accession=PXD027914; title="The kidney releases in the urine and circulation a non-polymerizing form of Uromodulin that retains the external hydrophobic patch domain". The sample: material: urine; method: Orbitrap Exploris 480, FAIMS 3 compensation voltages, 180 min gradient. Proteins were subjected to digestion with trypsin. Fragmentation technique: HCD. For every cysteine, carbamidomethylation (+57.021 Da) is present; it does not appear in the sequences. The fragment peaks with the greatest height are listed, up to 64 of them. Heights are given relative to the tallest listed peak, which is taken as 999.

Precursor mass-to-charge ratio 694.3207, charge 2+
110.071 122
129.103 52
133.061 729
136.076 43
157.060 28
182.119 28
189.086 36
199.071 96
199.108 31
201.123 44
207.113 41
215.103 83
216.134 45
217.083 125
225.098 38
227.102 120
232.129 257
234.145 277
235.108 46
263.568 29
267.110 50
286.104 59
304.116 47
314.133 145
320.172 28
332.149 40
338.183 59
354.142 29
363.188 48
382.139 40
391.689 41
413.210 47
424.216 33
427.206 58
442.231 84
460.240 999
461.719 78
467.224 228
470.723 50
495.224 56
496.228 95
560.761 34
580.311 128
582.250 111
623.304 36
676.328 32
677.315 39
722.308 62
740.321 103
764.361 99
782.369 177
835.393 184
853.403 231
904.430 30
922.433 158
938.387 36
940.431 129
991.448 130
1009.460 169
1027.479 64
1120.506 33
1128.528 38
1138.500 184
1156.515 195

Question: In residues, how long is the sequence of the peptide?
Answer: A total of 13 residues.

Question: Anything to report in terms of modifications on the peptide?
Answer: None to report.

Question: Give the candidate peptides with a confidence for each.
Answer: ISHELDSASSEVN, probability 99%

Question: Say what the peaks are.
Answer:
110.071 → imm H
133.061 → y1
189.086 → internal SE-CO
199.071 → internal SE-H2O
201.123 → b2
215.103 → y2-NH3
217.083 → internal SE
225.098 → internal SH
232.129 → y2
267.110 → internal HE
286.104 → internal SSE-H2O
304.116 → internal SSE
320.172 → b3-H2O
338.183 → b3
354.142 → internal SHE
391.689 → b7++
427.206 → b8++
461.719 → b9-H2O++
467.224 → b4
470.723 → b9++
495.224 → internal HELD
580.311 → b5
764.361 → b7-H2O
782.369 → b7
835.393 → b8-H2O
853.403 → b8
922.433 → b9-H2O
940.431 → b9
1009.460 → b10-H2O
1027.479 → b10
1138.500 → b11-H2O
1156.515 → b11